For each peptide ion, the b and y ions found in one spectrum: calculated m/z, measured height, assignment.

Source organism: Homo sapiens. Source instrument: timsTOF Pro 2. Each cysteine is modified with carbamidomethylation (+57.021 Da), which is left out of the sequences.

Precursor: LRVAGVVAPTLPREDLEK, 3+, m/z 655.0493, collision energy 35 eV
1268.684:208 [y11]
1197.647:199 [y10]
1100.595:184 [y9]
1077.678:146 [b11]
999.547:199 [y8]
964.594:262 [b10]
909.018:351 [b17 2+]
886.463:610 [y7]
847.478:253 [y16 2+]
844.496:384 [b16 2+]
797.944:297 [y15 2+]
787.954:648 [b15 2+]
766.493:473 [b8]
762.425:238 [y14 2+]
730.441:348 [b14 2+]
695.456:550 [b7]
634.846:372 [y11 2+]
633.309:193 [y5]
599.327:392 [y10 2+]
596.388:999 [b6]
539.343:220 [b11 2+]
500.277:128 [y8 2+]
497.319:122 [b5]
443.735:354 [y7 2+]
389.239:265 [y3]
383.750:166 [b8 2+]
348.232:360 [b7 2+]
276.155:268 [y2]

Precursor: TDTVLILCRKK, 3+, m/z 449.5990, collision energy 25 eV
1029.660:76 [y8]
930.592:168 [y7]
817.508:358 [y6]
704.424:501 [y5]
643.366:180 [b6]
623.371:257 [y10 2+]
600.842:190 [b10 2+]
591.340:199 [y4]
565.858:703 [y9 2+]
530.282:107 [b5]
515.334:375 [y8 2+]
465.799:999 [y7 2+]
431.309:179 [y3]
417.198:151 [b4]
409.257:204 [y6 2+]
352.715:216 [y5 2+]
275.208:131 [y2]
217.082:254 [b2]

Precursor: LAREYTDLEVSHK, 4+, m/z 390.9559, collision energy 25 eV
849.410:879 [b7]
734.383:819 [b6]
712.399:324 [y6]
599.315:188 [y5]
470.272:939 [y4]
371.204:999 [y3]
284.172:606 [y2]

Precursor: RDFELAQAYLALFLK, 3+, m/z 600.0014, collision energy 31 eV
1207.611:217 [b10]
1137.667:213 [y10]
1094.526:271 [b9]
1066.630:174 [y9]
938.571:240 [y8]
931.463:221 [b8]
867.534:356 [y7]
860.426:383 [b7]
732.367:635 [b6]
704.471:333 [y6]
661.330:252 [b5]
591.386:717 [y5]
548.246:608 [b4]
520.349:469 [y4]
466.235:271 [b8 2+]
434.271:670 [y7 2+]
430.717:414 [b7 2+]
419.204:418 [b3]
407.265:155 [y3]
366.687:484 [b6 2+]
331.169:999 [b5 2+]